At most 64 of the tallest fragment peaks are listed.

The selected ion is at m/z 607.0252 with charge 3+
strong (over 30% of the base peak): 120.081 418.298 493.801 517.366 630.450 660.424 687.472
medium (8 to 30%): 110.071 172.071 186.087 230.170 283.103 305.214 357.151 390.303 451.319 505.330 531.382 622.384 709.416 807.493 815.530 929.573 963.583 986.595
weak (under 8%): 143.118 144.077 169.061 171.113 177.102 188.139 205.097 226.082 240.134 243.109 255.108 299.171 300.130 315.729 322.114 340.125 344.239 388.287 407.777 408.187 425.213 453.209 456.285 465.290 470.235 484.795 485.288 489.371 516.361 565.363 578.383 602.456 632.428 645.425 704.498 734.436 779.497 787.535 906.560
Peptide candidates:
1. [TMTpro]-LLEFVGFSGNK[TMTpro]: 99%
Modifications: a TMTpro tag on the N-terminus and a TMTpro tag on K11
Error: +0.1 ppm
Backbone bonds with an ion: 10 of 10
Source protein: Tetratricopeptide repeat protein 39A (TTC39A, Q5SRH9)
Species: Homo sapiens
Fragment matches: 120.081 immonium F | 305.214 whole tag | 390.303 a1 | 418.298 b1 | 451.319 y1 | 531.382 b2 | 565.363 y2 | 622.384 y3 | 632.428 a3 | 660.424 b3 | 709.416 y4 | 779.497 a4 | 807.493 b4 | 906.560 b5 | 963.583 b6

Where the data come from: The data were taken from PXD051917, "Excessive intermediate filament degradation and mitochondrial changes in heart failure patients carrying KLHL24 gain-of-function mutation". The sample is from Homo sapiens. For digestion, trypsin was used. Which instrument and fragmentation? Orbitrap Exploris 480 and HCD.